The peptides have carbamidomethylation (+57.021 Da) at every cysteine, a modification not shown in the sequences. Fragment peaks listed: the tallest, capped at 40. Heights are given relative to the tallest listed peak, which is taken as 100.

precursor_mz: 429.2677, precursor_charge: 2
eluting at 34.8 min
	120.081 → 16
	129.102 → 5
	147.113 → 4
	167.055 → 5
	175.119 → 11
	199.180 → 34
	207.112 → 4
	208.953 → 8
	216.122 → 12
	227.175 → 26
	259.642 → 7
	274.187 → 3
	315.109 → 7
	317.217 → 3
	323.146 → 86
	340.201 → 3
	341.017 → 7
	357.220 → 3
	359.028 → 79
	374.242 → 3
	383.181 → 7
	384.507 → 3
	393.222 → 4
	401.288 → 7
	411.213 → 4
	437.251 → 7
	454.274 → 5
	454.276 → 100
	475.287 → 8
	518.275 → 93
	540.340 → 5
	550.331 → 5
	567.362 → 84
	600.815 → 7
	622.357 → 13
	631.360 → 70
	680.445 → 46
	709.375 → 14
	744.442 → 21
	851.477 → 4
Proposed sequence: LLLPM[+15.9949]VR (99%)
Modifications: oxidation on M5; Formula: C39H72N10O9S; Monoisotopic mass: 856.5204 Da; Precursor mass error: +0.5 ppm; Bonds covered: 5 of 6; Source protein: GYF domain-containing protein (CHLRE_17g727100v5, A8J6R5); Species: Chlamydomonas reinhardtii; Observed mass: 856.521 Da
Ion assignments:
| m/z | ion |
|---|---|
| 454.276 | y4-CH4SO |
| 518.275 | y4 |
| 567.362 | y5-CH4SO |
| 631.360 | y5 |
| 680.445 | y6-CH4SO |
| 199.180 | a2 |
| 227.175 | b2 |
| 744.442 | y6 |
| 175.119 | y1 |
| 259.642 | y4^2+ |
| 274.187 | y2 |

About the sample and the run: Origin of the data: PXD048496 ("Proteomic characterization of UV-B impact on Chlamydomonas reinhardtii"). Sample species: Chlamydomonas reinhardtii. The sample: material: cells, membrane-enriched pellet; treatment: UV-B; time: 16 h; medium: High Salt Medium. The proteins had been digested by trypsin. Measurements were performed with Q Exactive HF as the instrument.